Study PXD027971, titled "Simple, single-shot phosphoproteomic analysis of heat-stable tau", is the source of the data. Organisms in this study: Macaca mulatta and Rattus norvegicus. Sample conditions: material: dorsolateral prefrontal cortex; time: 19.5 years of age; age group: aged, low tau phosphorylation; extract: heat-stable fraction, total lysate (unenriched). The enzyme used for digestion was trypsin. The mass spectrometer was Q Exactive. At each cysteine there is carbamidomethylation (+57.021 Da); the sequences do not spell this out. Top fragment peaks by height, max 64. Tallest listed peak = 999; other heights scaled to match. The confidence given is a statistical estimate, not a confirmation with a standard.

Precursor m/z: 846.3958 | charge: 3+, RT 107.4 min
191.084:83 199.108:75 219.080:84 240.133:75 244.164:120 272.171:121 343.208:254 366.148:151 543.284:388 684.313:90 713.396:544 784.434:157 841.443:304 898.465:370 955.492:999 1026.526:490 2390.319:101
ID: SMFLQM[+15.9949]GTTAGPSGEAGGGAGLAEAPR [high]
Formula: C105H169N31O38S2 | Calculated monoisotopic mass: 2536.1686 Da | Bonds covered: 11 of 26 | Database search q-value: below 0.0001 | Organism: Macaca mulatta | Stretches of unproven order: S1-M2, L4-E15, G21-L22, A23-E24, P26-R27
Identified fragments:
mz,ion
191.084,a2
219.080,b2
272.171,y2
343.208,y3
366.148,b3
543.284,y5
713.396,y7
784.434,y8
841.443,y9
898.465,y10
955.492,y11
1026.526,y12